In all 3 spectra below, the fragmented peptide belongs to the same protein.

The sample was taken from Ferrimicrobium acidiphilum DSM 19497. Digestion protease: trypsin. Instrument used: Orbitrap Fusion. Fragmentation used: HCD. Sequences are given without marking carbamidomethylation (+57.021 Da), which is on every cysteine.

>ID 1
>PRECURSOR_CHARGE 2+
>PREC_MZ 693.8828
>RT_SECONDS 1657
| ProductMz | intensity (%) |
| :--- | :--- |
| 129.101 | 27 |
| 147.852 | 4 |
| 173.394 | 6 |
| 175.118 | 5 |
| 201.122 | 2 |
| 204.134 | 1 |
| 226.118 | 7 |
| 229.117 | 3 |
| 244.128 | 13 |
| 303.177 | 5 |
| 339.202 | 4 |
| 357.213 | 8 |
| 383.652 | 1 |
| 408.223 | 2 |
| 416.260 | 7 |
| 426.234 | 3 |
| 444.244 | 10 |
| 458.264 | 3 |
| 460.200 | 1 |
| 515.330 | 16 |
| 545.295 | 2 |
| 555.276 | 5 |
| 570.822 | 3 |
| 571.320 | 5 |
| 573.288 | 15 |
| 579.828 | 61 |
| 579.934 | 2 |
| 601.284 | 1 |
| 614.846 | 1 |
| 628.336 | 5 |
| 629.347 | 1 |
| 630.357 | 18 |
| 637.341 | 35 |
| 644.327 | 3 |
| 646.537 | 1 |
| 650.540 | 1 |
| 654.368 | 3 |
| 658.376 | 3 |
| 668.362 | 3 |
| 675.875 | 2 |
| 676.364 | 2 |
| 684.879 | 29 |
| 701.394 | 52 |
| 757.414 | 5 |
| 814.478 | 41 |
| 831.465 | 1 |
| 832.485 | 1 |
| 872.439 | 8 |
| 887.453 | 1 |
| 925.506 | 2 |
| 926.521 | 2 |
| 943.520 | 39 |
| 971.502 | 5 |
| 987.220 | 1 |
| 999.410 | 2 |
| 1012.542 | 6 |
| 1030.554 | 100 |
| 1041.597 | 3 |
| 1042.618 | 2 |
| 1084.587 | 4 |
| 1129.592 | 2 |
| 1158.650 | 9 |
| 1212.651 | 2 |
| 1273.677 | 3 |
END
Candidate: IDKSEIADVIQR
ID confidence: 0.99
Interpreted peaks: 175.12 [y1] | 303.18 [y2] | 416.26 [y3] | 515.33 [y4] | 630.36 [y5] | 701.39 [y6] | 814.48 [y7] | 943.52 [y8] | 1030.55 [y9] | 1158.65 [y10] | 579.83 [y10++] | 1273.68 [y11] | 637.34 [y11++] | 229.12 [b2] | 357.21 [b3] | 444.24 [b4] | 573.29 [b5] | 757.41 [b7] | 872.44 [b8] | 971.50 [b9] | 1084.59 [b10] | 1212.65 [b11] | 925.51 [y8-H2O] | 1012.54 [y9-H2O] | 570.82 [y10-H2O++] | 571.32 [y10-NH3++] | 628.34 [y11-H2O++] | 339.20 [b3-H2O] | 426.23 [b4-H2O] | 555.28 [b5-H2O] | 668.36 [b6-H2O] | 201.12 [a2] | 545.30 [a5] | 684.88 [precursor-H2O++] | 244.13 [int. DK] | 458.26 [int. KSEI] | 460.20 [int. DKSE]

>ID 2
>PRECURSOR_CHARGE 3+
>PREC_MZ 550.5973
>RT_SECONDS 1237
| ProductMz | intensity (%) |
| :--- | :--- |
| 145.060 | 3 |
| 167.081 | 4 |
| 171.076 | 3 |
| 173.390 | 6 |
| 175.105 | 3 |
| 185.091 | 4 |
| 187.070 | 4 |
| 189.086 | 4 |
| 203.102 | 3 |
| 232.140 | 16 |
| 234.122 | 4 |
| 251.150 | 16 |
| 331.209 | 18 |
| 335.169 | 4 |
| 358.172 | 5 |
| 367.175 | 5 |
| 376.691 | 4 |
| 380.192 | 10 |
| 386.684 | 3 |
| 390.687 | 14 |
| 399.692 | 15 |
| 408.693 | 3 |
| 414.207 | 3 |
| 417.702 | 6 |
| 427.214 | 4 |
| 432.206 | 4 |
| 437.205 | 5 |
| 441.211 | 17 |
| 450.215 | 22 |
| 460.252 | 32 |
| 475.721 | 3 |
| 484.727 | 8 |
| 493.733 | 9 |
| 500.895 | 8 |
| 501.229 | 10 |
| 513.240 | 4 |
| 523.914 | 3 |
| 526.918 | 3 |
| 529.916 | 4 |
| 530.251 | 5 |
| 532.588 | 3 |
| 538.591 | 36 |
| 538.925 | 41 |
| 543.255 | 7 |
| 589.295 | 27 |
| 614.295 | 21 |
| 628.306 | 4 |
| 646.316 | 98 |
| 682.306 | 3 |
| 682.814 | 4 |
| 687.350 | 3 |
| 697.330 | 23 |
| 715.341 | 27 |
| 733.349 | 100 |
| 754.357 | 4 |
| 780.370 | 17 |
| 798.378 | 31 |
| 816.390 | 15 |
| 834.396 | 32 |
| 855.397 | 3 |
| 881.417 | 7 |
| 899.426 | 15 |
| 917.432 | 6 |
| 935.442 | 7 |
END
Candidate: LHEYATTTSGEEVGR
ID confidence: 0.99
Interpreted peaks: 232.14 [y2] | 331.21 [y3] | 460.25 [y4] | 589.30 [y5] | 646.32 [y6] | 733.35 [y7] | 367.18 [y7++] | 834.40 [y8] | 417.70 [y8++] | 935.44 [y9] | 251.15 [b2] | 380.19 [b3] | 543.26 [b4] | 614.30 [b5] | 715.34 [b6] | 358.17 [b6++] | 816.39 [b7] | 408.69 [b7++] | 917.43 [b8] | 628.31 [y6-H2O] | 697.33 [b6-H2O] | 798.38 [b7-H2O] | 399.69 [b7-H2O++] | 899.43 [b8-H2O] | 450.22 [b8-H2O++] | 493.73 [b9-H2O++] | 687.35 [a6] | 145.06 [int. SG] | 171.08 [int. TS-H2O] | 185.09 [int. TT-H2O] | 187.07 [int. GE] | 189.09 [int. TS] | 203.10 [int. TT] | 437.21 [int. YATT]

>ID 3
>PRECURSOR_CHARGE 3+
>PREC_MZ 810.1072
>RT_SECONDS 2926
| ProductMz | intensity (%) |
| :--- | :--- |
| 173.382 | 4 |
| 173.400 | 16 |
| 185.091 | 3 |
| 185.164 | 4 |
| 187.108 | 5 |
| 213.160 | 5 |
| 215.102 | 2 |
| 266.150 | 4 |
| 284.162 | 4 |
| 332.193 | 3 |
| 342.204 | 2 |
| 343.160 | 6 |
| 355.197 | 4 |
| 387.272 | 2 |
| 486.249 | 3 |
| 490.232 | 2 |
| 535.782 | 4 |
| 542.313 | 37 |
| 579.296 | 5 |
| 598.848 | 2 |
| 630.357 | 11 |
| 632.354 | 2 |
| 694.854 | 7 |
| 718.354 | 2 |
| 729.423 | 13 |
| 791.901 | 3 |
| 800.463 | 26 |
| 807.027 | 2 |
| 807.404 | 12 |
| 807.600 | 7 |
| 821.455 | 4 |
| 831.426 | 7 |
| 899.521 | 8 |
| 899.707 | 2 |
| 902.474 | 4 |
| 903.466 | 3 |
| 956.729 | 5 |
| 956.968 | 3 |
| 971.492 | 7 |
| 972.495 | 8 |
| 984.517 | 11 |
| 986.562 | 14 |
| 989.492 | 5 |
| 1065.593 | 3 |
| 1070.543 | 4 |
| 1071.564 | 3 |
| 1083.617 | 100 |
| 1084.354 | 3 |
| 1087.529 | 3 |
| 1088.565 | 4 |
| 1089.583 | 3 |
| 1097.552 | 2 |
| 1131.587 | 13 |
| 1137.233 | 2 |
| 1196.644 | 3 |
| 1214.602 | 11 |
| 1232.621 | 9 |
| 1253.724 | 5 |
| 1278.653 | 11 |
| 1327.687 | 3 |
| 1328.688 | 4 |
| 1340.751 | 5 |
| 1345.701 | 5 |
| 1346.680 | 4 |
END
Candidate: VLEFGDGIASVSGLPSVAVNEVLR
ID confidence: 0.99
Interpreted peaks: 387.27 [y3] | 630.36 [y5] | 729.42 [y6] | 800.46 [y7] | 899.52 [y8] | 986.56 [y9] | 1083.62 [y10] | 542.31 [y10++] | 598.85 [y11++] | 1253.72 [y12] | 1340.75 [y13] | 213.16 [b2] | 342.20 [b3] | 831.43 [b8] | 902.47 [b9] | 989.49 [b10] | 1088.57 [b11] | 1232.62 [b13] | 1345.70 [b14] | 1065.59 [y10-H2O] | 971.49 [b10-H2O] | 1070.54 [b11-H2O] | 1214.60 [b13-H2O] | 1327.69 [b14-H2O] | 185.16 [a2] | 185.09 [int. PS] | 187.11 [int. SV] | 266.15 [int. PSV-H2O] | 284.16 [int. PSV] | 355.20 [int. SGLP] | 972.50 [b10-H2O 13C]
Looks chimeric with: DVQFFYNLYVANK [z=2] - 215.10 [b2] | 332.19 [y3] | 343.16 [b3] | 490.23 [b4] | 821.46 [y7] | 984.52 [y8] | 1131.59 [y9] | 1278.65 [y10]

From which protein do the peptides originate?
ATP synthase subunit alpha (atpA, A0A0D8FX63).

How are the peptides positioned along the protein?
IDKSEIADVIQR (7-18), LHEYATTTSGEEVGR (20-34), VLEFGDGIASVSGLPSVAVNEVLR (35-58).

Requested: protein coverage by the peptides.
10% of the sequence (51 out of 508 residues).